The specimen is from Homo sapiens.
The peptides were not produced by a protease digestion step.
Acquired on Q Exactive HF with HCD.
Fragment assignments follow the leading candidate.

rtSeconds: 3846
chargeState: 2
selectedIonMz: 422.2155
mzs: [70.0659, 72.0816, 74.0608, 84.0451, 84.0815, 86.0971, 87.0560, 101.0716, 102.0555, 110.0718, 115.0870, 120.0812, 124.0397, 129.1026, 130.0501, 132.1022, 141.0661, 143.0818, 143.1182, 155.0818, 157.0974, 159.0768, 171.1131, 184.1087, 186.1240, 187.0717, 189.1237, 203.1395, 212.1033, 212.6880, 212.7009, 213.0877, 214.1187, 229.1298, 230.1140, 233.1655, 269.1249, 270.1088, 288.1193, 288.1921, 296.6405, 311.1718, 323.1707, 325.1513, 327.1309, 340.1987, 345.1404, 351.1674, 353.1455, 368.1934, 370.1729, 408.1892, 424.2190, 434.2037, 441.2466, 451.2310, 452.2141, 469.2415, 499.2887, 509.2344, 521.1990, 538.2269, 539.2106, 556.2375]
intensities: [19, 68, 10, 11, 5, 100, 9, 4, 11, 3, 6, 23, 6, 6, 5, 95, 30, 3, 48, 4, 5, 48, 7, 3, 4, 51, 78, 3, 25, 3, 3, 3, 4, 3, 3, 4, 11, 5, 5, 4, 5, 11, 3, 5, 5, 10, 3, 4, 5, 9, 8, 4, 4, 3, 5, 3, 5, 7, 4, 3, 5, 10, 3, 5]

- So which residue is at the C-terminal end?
  Leucine or isoleucine, written L/I.

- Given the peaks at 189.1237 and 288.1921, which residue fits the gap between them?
  The gap equals 99.0684 and corresponds to valine (V), which has a residue mass of 99.0684.

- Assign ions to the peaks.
  132.1022 y1, 189.1237 y2, 288.1921 y3, 499.2887 y5, 187.0717 b2, 288.1193 b3, 345.1404 b4, 556.2375 b6, 171.1131 y2-H2O, 270.1088 b3-H2O, 327.1309 b4-H2O, 538.2269 b6-H2O, 539.2106 b6-NH3, 159.0768 a2, 129.1026 int(VG-CO), 155.0818 int(GP), 157.0974 int(VG), 184.1087 int(PN-CO), 186.1240 int(NV-CO), 212.1033 int(PN), 214.1187 int(NV), 269.1249 int(GPN), 311.1718 int(PNV), 368.1934 int(GPNV), 370.1729 int(TGPN), 70.0659 immonium P, 72.0816 immonium V, 74.0608 immonium T, 84.0451 immonium E-H2O, 86.0971 immonium L/I, 87.0560 immonium N, 102.0555 immonium E

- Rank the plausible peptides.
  {"GETGPNVGL": 0.99}

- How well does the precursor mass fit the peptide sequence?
  Expected m/z 422.2140; deviation +3.6 ppm.

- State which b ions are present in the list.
  b2, b3, b4 and b6.

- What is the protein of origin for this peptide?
  Cyclic AMP-responsive element-binding protein 3-like protein 4 (CREB3L4, Q8TEY5), residues 127 to 135.

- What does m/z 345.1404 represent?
  At m/z 345.1404: b4, corresponding to the first 4 residues (GETG), charge 1+.